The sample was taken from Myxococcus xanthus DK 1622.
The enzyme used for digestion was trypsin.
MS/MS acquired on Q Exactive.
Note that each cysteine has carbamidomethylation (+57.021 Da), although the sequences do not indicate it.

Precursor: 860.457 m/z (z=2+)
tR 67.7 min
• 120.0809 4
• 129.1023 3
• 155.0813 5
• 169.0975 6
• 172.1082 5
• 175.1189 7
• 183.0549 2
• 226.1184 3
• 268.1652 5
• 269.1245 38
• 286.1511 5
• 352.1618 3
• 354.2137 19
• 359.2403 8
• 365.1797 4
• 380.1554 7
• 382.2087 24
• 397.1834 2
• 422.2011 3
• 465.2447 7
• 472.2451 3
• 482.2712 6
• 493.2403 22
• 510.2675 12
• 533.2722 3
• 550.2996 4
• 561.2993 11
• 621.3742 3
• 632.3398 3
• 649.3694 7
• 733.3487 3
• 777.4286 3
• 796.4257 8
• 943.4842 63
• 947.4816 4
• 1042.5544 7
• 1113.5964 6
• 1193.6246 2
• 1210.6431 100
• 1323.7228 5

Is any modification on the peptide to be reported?
No modifications to list.

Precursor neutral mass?
1718.899 Da, where the mass equals 2 times (m/z − 1.00728).

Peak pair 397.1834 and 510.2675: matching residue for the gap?
Delta = 113.0841; match: leucine or isoleucine (L/I) (residue mass 113.0841).

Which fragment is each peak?
155.0813 internal-PG, 169.0975 internal-AP, 175.1189 y1, 226.1184 b3, 268.1652 internal-PAV, 269.1245 internal-PGN, 359.2403 y3, 380.1554 b5-NH3, 382.2087 internal-PGNL, 397.1834 b5, 472.2451 y9^2, 482.2712 a6, 493.2403 b6-NH3, 510.2675 b6, 550.2996 internal-PGNLPA, 561.2993 y5, 733.3487 y7, 777.4286 b9, 796.4257 y16^2, 943.4842 y9, 1042.5544 y10, 1113.5964 y11, 1193.6246 y12-NH3, 1210.6431 y12, 1323.7228 y13

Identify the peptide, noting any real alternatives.
- GAPGNLPAVPLGDSDALR [confident]